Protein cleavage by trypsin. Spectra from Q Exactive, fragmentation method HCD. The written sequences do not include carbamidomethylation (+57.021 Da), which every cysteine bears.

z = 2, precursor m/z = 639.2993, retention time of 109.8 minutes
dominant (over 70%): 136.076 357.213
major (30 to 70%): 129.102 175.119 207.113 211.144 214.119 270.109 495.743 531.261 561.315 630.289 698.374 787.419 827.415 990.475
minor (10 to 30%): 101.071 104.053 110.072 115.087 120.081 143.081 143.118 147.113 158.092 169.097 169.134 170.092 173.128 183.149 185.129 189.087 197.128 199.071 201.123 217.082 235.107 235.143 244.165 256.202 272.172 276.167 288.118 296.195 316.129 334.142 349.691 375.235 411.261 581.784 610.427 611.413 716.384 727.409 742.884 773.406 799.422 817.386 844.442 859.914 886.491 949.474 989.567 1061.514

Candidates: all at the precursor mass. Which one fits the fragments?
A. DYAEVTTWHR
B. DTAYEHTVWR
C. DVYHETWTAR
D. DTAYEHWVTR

The answer is D.

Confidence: confident
Ion assignments: imm(H) 110.07; imm(Y) 136.08; y1-NH3 158.09; internal VT-CO 173.13; y1 175.12; a2 189.09; b2-H2O 199.07; internal VT 201.12; internal AY-CO 207.11; b2 217.08; internal AY 235.11; b3-H2O 270.11; y2 276.17; b3 288.12; y5++ 349.69; y3 375.24; y7++ 495.74; y8++ 531.26; y4 561.32; y9++ 581.78; precursor-H2O++ 630.29; y5 698.37; y6 827.42; y7 990.48; y8 1061.51